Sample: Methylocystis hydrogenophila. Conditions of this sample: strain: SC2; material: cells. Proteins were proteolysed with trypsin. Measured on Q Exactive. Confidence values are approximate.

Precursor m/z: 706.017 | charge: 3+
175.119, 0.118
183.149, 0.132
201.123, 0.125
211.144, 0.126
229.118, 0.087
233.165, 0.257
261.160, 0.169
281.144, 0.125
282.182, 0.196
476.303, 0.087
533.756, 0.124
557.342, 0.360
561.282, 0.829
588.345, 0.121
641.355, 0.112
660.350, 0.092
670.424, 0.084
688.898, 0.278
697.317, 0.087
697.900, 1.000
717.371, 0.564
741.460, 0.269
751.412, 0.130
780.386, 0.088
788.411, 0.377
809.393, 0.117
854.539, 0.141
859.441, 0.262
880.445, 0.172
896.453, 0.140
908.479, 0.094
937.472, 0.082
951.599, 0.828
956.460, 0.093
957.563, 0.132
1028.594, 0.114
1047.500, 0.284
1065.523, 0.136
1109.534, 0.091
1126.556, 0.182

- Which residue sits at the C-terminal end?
  It is arginine (R).

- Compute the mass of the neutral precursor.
  The value is 2115.029 Da, the product of (m/z − 1.00728) and 3.

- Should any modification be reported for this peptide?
  No reportable modification.

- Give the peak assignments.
  y5 at 561.282, y7 at 717.371, y8 at 788.411, y11 at 1047.500, y9 at 859.441, a2 at 233.165, b10 at 1126.556, b2 at 261.160, y5^2 at 281.144, y1 at 175.119, b8 at 956.460, y6 at 660.350, b10-17 at 1109.534

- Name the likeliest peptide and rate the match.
    FIAESFNFLGMAAGVPSAMR (confident)

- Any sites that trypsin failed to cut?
  No missed sites.